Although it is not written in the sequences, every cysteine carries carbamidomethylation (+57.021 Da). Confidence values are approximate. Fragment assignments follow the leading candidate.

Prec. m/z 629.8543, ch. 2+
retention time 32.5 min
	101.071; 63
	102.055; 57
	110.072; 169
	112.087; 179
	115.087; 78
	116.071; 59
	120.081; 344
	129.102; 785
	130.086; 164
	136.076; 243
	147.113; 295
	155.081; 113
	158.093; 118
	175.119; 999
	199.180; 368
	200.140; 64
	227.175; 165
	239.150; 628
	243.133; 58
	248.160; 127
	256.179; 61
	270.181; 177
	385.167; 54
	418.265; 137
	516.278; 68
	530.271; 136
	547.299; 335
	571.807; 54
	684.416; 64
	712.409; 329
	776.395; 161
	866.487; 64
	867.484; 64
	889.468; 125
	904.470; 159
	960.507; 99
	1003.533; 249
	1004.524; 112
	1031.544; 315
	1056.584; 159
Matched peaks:
175.119	y1 +R
547.299	y5
776.395	y7 +TQ
904.470	y8 +Q
1003.533	y9 +V
256.179	b2 +VR
712.409	b6
866.487	b8 +PG
158.093	y1-NH3
530.271	y5-NH3
571.807	y10-NH3++
239.150	b2-NH3
684.416	a6
155.081	internal PG
101.071	immonium Q
112.087	immonium R-NH3
120.081	immonium F
867.484	b8 isotope
Candidate peptides:
1. VRVQTQPGFAR | confident, 99%
Mods: none
Calculated mass: 1257.6942 Da
Error: -0.1 ppm
Explained intensity: 52%
Bond coverage: 6 of 10
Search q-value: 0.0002
Neutral mass: 1257.694 Da
Stretches of unproven order: V1-R2, T5-Q6, P7-G8, F9-A10

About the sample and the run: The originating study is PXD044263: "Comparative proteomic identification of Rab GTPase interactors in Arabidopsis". Organism: Arabidopsis thaliana. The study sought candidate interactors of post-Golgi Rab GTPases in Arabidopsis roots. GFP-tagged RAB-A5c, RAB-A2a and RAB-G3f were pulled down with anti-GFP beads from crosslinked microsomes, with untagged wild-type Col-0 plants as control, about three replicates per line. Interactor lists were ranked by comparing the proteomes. Experimental condition: strain: Col-0; material: roots; treatment: naphthyl acetic acid; dose: 5 µM; time: 3 days after treatment (17 days growth); medium: 0.3x Murashige and Skoog, 1% sucrose, liquid; extract: anti-GFP co-immunoprecipitation of crosslinked microsomes. The proteins were cleaved with trypsin. The instrument in this experiment was Q Exactive.